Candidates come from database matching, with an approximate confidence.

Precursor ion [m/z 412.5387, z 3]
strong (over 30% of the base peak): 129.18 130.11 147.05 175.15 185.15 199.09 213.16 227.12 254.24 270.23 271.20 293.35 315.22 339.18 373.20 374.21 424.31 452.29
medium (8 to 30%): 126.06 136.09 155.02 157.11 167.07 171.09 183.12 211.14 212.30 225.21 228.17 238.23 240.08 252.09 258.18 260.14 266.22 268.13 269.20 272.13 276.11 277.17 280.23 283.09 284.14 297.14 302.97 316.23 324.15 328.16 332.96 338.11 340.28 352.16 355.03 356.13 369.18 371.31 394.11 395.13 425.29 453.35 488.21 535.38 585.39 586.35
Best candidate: RLSLT(ph)PDPEK (leaning); or RLS(ph)LTPDPEK (doubtful)
Too few site-determining ions to place the modification firmly.
Protein match: FK506-binding protein 15 (Fkbp15, Q6P9Q6)
Location: 1089-1098
Organism: Mus musculus
Measured neutral mass: 1234.594 Da
Fragment matches for the first candidate:
  129.18 a1 or y1-H2O
  147.05 y1
  270.23 b2
  276.11 y2
  293.35 y5++
  373.20 y3
  374.21 y3 iso1
  488.21 y4
  585.39 y5

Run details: Biological source: Mus musculus. Spectra were acquired on Orbitrap Fusion Lumos. Fragment tolerance: 0.5 m/z.